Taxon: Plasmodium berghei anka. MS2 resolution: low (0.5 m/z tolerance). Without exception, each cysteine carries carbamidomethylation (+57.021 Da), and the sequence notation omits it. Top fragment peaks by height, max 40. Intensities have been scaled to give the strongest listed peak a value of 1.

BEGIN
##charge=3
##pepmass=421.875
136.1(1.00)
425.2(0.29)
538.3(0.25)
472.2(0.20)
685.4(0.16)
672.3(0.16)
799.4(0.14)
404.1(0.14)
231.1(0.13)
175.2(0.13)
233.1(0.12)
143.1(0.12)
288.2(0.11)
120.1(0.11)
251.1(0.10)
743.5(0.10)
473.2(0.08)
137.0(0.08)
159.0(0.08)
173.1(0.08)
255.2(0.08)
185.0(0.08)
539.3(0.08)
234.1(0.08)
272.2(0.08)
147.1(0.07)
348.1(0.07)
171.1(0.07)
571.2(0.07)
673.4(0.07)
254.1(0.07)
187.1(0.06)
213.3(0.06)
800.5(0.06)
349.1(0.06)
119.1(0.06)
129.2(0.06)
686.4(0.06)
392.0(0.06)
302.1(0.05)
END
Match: YN(deam)DANFLHLR
Est. probability: 80%
Close rivals: YNDAN(deam)FLHLR (20%)
The site of the modification is ambiguous.
Measured neutral mass: 1262.603 Da
Marked peaks (top candidate):
* 136.1 = imm(Y)
* 425.2 = y3
* 538.3 = y4
* 685.4 = y5
* 799.4 = y6
* 175.2 = y1
* 233.1 = b4^2+
* 288.2 = y2
* 120.1 = imm(F)
* 251.1 = a2
* 539.3 = y4 iso1
* 213.3 = y3^2+
* 800.5 = y6 iso1
* 686.4 = y5 iso1